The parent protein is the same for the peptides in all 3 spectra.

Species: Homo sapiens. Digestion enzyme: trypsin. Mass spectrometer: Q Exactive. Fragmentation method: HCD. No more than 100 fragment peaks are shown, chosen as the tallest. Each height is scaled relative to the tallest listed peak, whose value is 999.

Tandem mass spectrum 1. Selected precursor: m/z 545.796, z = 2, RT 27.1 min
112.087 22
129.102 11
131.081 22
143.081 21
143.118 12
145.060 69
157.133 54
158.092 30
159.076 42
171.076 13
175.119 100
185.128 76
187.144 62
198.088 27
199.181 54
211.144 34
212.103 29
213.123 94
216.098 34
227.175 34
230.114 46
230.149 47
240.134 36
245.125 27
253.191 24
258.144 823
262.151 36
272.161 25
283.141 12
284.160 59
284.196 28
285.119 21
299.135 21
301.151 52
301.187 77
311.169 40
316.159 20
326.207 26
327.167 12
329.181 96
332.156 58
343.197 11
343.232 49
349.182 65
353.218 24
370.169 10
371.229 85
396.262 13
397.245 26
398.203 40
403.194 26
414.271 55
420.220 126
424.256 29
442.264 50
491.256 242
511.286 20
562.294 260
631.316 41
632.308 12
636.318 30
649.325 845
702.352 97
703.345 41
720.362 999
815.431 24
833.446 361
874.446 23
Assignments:
* 175.119 = y1+ +R
* 262.151 = y2+ +S
* 349.182 = y3+ +S
* 420.220 = y4+ +A
* 491.256 = y5+ +A
* 562.294 = y6+ +A
* 649.325 = y7+ +S
* 720.362 = y8+ +A
* 833.446 = y9+ +L
* 145.060 = b2+ +SG
* 258.144 = b3+ +L
* 371.229 = b4+ +L
* 442.264 = b5+ +A
* 158.092 = y1-NH3+
* 245.125 = y2-NH3+
* 332.156 = y3-NH3+
* 403.194 = y4-NH3+
* 631.316 = y7-H2O+
* 316.159 = y7-H2O++
* 702.352 = y8-H2O+
* 815.431 = y9-H2O+
* 240.134 = b3-H2O+
* 353.218 = b4-H2O+
* 424.256 = b5-H2O+
* 511.286 = b6-H2O+
* 230.149 = a3+
* 343.232 = a4+
* 414.271 = a5+
* 131.081 = AS-CO internal
* 143.081 = AA internal
* 157.133 = LA-CO internal
* 159.076 = AS internal
* 185.128 = LA internal
* 199.181 = LL-CO internal
* 212.103 = ASA-H2O internal
* 227.175 = LL internal
* 230.114 = ASA internal
* 272.161 = LAS internal
* 284.196 = GLL internal
* 301.151 = ASAA internal
* 343.197 = LASA internal
* 112.087 = immonium R-NH3
Candidate: SGLLASAAASSR
Est. probability: 99%

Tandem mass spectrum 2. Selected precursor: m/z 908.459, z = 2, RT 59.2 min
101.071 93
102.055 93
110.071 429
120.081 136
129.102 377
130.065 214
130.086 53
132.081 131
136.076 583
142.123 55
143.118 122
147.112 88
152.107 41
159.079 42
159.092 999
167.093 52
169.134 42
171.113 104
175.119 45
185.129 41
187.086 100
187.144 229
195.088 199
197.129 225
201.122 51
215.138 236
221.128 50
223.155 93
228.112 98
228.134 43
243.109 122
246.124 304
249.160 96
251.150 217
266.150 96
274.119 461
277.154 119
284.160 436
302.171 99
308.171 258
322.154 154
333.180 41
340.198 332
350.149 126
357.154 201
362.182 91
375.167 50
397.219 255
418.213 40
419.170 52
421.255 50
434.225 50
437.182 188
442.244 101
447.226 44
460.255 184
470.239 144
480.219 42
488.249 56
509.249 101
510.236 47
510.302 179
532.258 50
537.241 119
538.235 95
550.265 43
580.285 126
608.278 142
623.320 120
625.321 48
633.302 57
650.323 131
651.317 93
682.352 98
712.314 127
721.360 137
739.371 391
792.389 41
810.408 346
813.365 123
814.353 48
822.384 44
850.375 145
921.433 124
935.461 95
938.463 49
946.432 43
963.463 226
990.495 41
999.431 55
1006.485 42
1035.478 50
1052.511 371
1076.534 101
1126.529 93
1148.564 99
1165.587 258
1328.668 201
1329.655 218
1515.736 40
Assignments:
* 340.198 = y3+ +HLA
* 397.219 = y4+ +G
* 510.302 = y5+ +L
* 625.321 = y6+ +D
* 682.352 = y7+ +G
* 739.371 = y8+ +G
* 810.408 = y9+ +A
* 938.463 = y10+ +Q
* 1052.511 = y11+ +N
* 1165.587 = y12+ +L
* 1328.668 = y13+ +Y
* 215.138 = b2+ +LT
* 302.171 = b3+ +S
* 488.249 = b4+ +W
* 651.317 = b5+ +Y
* 1006.485 = b8+ +LNQ
* 185.129 = y2-H2O+
* 721.360 = y8-H2O+
* 792.389 = y9-H2O+
* 921.433 = y10-NH3+
* 1035.478 = y11-NH3+
* 1148.564 = y12-NH3+
* 197.129 = b2-H2O+
* 284.160 = b3-H2O+
* 470.239 = b4-H2O+
* 633.302 = b5-H2O+
* 187.144 = a2+
* 460.255 = a4+
* 623.320 = a5+
* 143.118 = LG-CO internal
* 167.093 = GH-CO internal
* 171.113 = LG internal
* 195.088 = GH internal
* 223.155 = HL-CO internal
* 228.134 = LN internal
* 243.109 = NQ internal
* 246.124 = SW-CO internal
* 249.160 = YL-CO internal
* 251.150 = HL internal
* 274.119 = SW internal
* 277.154 = YL internal
* 308.171 = LGH internal
* 322.154 = WY-CO internal
* 350.149 = WY internal
* 357.154 = TSW-H2O internal
* 375.167 = TSW internal
* 419.170 = SWY-H2O internal
* 421.255 = LGHL internal
* 437.182 = SWY internal
* 550.265 = SWYL internal
* 101.071 = immonium Q
* 110.071 = immonium H
* 136.076 = immonium Y
* 159.092 = immonium W
Candidate: LTSWYLNQAGGDLGHLA
Est. probability: 99%

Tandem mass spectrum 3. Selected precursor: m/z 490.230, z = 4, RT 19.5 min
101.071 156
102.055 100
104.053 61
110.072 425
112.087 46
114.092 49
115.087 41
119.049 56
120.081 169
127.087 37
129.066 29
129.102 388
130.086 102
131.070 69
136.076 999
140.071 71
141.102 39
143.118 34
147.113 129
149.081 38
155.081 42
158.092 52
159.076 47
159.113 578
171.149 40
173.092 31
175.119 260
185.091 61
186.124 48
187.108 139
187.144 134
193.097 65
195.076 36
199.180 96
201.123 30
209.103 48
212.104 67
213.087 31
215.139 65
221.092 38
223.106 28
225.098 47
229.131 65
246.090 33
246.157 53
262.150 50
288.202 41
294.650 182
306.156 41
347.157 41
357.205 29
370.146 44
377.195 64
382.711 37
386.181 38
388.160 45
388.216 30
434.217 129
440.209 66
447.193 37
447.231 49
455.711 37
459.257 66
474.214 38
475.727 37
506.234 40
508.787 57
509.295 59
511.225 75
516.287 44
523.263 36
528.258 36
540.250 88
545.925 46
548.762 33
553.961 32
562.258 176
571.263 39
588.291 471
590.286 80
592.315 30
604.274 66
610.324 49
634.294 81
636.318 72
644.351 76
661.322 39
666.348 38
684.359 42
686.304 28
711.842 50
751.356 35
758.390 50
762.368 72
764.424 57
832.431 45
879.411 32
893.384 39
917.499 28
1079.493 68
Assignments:
* 175.119 = y1+ +R
* 246.157 = y2+ +A
* 377.195 = y3+ +M
* 434.217 = y4+ +G
* 588.291 = y6+ +PG
* 294.650 = y6++
* 751.356 = y7+ +Y
* 187.108 = b2+ +SV
* 879.411 = b8+
* 440.209 = b8++
* 475.727 = b9++ +A
* 1079.493 = b10+ +E
* 540.250 = b10++
* 604.274 = b11++ +Q
* 158.092 = y1-NH3+
* 229.131 = y2-NH3+
* 474.214 = y5-NH3+
* 571.263 = y6-NH3+
* 159.113 = a2+
* 127.087 = PG-CO internal
* 155.081 = PG internal
* 209.103 = AH internal
* 212.104 = PGG internal
* 225.098 = SH internal
* 246.090 = GGM internal
* 306.156 = HPA internal
* 388.160 = YSH internal
* 506.234 = PAHAE internal
* 634.294 = PAHAEQ internal
* 101.071 = immonium Q
* 102.055 = immonium E
* 104.053 = immonium M
* 110.072 = immonium H
* 112.087 = immonium R-NH3
* 136.076 = immonium Y
Candidate: SVYSHPAHAEQYPGGMAR
Est. probability: 99%

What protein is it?
Forkhead box protein C1 (FOXC1, Q12948).

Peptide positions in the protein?
SVYSHPAHAEQYPGGMAR (45-62), SGLLASAAASSR (330-341), LTSWYLNQAGGDLGHLA (470-486).

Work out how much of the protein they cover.
Coverage = 47/553 residues = 8%.